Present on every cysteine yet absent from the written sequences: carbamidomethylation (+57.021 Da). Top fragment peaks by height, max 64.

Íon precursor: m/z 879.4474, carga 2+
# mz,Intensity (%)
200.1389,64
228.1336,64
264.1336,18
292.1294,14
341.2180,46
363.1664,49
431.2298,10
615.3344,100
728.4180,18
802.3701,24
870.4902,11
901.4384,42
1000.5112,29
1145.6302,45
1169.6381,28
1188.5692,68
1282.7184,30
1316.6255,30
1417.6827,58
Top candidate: NLLTQGMVVAETYYR, probability 0.99
Calculated monoisotopic mass: 1756.8818 Da
Precursor mass error: -0.9 ppm
Share of listed intensity explained: 57%
Fragment assignments: 200.1389 a(2), 228.1336 b(2), 341.2180 b(3), 802.3701 y(6), 901.4384 y(7), 1000.5112 y(8), 1188.5692 y(10), 1316.6255 y(11), 1417.6827 y(12)
Probable co-eluting peptide: QYAILNDVLLPELEK/2 at m/z 879.49, with 292.1294 b(2), 363.1664 b(3), 615.3344 y(5), 728.4180 y(6), 1169.6381 y(10), 1282.7184 y(11)

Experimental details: Material from Pseudomonas putida KT2440 was analysed. Sample conditions: strain: PaW85 (KT2440 isogenic); material: whole cells; genotype: truA deletion; medium: M9 glucose + casamino acids; time: mid-log phase. The peptides result from digestion with trypsin. Spectra from LTQ Orbitrap XL.